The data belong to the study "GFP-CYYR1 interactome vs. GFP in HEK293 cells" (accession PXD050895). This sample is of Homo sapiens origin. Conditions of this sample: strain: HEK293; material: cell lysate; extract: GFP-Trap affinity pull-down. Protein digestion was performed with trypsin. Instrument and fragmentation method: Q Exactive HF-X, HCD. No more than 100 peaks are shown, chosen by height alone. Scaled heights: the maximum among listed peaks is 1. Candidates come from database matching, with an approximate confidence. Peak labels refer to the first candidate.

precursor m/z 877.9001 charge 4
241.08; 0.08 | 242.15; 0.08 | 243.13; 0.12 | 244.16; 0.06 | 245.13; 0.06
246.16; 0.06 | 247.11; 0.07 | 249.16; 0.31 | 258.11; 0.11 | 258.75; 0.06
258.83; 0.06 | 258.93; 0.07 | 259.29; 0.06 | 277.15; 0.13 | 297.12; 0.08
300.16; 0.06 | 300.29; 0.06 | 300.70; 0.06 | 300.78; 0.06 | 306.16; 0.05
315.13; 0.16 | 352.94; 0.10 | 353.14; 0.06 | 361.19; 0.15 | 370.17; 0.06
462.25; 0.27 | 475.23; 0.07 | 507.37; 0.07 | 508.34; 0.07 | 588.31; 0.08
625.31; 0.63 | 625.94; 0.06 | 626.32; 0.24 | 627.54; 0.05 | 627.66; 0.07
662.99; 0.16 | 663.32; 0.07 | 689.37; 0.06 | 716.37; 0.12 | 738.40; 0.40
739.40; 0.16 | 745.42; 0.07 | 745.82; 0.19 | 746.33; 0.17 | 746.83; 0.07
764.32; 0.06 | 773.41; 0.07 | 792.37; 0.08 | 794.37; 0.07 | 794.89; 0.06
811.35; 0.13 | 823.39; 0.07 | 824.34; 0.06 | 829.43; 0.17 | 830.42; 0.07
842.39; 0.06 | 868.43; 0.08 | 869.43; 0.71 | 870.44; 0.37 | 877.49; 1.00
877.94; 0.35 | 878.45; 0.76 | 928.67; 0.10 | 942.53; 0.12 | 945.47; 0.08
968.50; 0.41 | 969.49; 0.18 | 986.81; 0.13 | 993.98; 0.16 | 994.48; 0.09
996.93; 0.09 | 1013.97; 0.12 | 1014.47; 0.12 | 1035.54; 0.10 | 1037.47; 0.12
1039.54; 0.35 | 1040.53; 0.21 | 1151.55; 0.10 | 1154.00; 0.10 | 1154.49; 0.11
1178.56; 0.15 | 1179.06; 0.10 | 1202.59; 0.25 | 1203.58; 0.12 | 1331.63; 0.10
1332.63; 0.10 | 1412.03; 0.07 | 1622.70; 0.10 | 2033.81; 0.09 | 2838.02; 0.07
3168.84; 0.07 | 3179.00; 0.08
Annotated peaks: 361.19 -> y(2) | 462.25 -> y(3) | 625.31 -> y(4) | 738.40 -> y(5) | 869.43 -> y(6) | 968.50 -> y(7) | 1039.54 -> y(8) | 1202.59 -> y(9) | 1331.63 -> y(10) | 823.39 -> y(13)²⁺ | 277.15 -> b(2) | 745.82 -> b(13)²⁺ | 811.35 -> b(14)²⁺ | 996.93 -> b(17)²⁺ | 1154.00 -> b(20)²⁺ | 249.16 -> a(2) | 243.13 -> internal IE | 245.13 -> internal ML | 258.11 -> internal EQ | 297.12 -> internal EGQ-H2O | 315.13 -> internal EGQ | 626.32 -> y(4) isotope | 739.40 -> y(5) isotope | 870.44 -> y(6) isotope | 1203.58 -> y(9) isotope | 1332.63 -> y(10) isotope
Interpretation: YIEQATVHSSMNEMLEEGQEYAVMLYTWR
Certainty: 99%
Modified residues: none; Chemical formula: C154H230N38O50S3; Theoretical neutral mass: 3507.5785 Da; Matched intensity: 43%; Bond coverage: 14 of 28; From protein: Cytoplasmic FMR1-interacting protein 1 (CYFIP1, Q7L576); Protein positions: 59-87; Taxon: Homo sapiens; Observed mass: 3507.571 Da; Residues whose order the peaks leave open: Y1-I2, E3-E13, L15-E16, G18-Q19, W28-R29